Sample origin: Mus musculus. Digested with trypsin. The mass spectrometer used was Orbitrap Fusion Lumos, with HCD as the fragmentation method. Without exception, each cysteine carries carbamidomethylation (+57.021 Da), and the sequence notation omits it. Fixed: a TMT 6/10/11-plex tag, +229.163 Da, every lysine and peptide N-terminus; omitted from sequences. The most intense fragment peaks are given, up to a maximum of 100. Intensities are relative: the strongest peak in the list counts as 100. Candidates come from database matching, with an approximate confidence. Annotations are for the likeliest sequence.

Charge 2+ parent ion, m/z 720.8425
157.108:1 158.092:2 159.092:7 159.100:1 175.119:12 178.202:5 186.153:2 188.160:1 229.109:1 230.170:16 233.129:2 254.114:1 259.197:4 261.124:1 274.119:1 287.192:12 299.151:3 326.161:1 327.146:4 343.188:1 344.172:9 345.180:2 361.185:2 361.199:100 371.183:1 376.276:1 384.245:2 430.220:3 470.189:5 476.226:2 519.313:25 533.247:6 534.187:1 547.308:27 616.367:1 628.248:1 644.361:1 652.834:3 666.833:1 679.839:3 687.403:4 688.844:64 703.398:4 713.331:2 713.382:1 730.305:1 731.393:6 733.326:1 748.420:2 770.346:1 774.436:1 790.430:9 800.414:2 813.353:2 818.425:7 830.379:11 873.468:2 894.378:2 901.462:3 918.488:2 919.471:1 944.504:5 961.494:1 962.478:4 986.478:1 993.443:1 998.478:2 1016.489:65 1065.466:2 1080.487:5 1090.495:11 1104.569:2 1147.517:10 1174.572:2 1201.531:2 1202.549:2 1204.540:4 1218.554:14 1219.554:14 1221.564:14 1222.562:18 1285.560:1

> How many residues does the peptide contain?
Length: 10 residues.

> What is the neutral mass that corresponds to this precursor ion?
Applying (m/z − 1.00728) × 2 yields 1439.670 Da.

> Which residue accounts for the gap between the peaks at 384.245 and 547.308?
Observed 163.063, residue mass 163.063, matched to tyrosine (Y).

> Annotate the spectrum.
175.119 [y1 +R], 361.199 [y2 +W], 476.226 [y3 +D], 894.378 [y7], 287.192 [b1 +G], 384.245 [b2 +P], 547.308 [b3 +Y], 644.361 [b4 +P], 731.393 [b5 +S], 818.425 [b6 +S], 1080.487 [b8 +M(ox)D], 157.108 [y1-H2O], 158.092 [y1-NH3], 343.188 [y2-H2O], 344.172 [y2-NH3], 733.326 [y6-CH4SO], 830.379 [y7-CH4SO], 993.443 [y8-CH4SO], 1090.495 [y9-CH4SO], 713.382 [b5-H2O], 800.414 [b6-H2O], 901.462 [b7-CH4SO], 1016.489 [b8-CH4SO], 259.197 [a1], 519.313 [a3], 616.367 [a4], 703.398 [a5], 790.430 [a6], 688.844 [parent-CH4SO²⁺], 534.187 [int PSSM(ox)D], 159.092 [immonium W], 230.170 [tag ion]

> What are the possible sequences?
GPYPSSM(ox)DWR (confidence 99%)

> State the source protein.
Pro-cathepsin H (Ctsh, P49935), residues 112 to 121.